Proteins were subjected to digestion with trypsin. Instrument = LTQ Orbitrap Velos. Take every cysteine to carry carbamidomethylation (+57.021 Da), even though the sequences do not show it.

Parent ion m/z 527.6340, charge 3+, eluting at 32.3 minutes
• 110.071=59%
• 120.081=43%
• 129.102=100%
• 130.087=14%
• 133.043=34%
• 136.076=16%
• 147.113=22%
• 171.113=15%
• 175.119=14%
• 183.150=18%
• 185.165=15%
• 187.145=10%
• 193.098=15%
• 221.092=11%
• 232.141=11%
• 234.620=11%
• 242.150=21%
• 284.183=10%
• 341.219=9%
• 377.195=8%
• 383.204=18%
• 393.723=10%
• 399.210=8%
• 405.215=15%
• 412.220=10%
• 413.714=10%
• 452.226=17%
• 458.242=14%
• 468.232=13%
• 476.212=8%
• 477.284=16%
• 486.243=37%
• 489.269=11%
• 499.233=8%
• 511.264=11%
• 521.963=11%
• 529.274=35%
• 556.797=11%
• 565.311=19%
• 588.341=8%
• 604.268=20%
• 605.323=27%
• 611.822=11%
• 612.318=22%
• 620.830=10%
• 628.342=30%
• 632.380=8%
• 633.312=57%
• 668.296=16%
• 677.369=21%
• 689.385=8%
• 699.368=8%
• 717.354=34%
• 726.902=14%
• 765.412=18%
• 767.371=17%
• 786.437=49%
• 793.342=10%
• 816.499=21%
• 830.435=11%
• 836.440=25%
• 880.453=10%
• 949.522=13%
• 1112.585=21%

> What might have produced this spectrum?
KVIQYLAHVASSHK (confidence 99%)

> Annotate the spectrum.
110.07 -> immonium H | 129.10 -> y1-H2O | 130.09 -> y1-NH3 | 136.08 -> immonium Y | 147.11 -> y1 | 341.22 -> int(VIQ) | 383.20 -> y7^2 | 405.22 -> int(IQY) | 477.28 -> b8^2 | 511.26 -> y5-H2O | 521.96 -> p-NH3^3 | 529.27 -> y5 | 556.80 -> y10^2 | 611.82 -> y11-H2O^2 | 612.32 -> y11-NH3^2 | 620.83 -> y11^2 | 628.34 -> y6 | 632.38 -> b5 | 677.37 -> y12^2 | 726.90 -> y13^2 | 816.50 -> b7 | 836.44 -> y8 | 949.52 -> y9 | 1112.59 -> y10

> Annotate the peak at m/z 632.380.
Assignment for m/z 632.380: b5, i.e. the first 5 residues (KVIQY), charge 1+.

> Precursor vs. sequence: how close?
From the calculated m/z, 527.6351, an error of -2.1 ppm follows.

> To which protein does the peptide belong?
Myosin-10 (Myh10, Q61879), residues 190 to 203 (shared; other genes: 1).

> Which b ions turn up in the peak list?
b5, b7 and b8.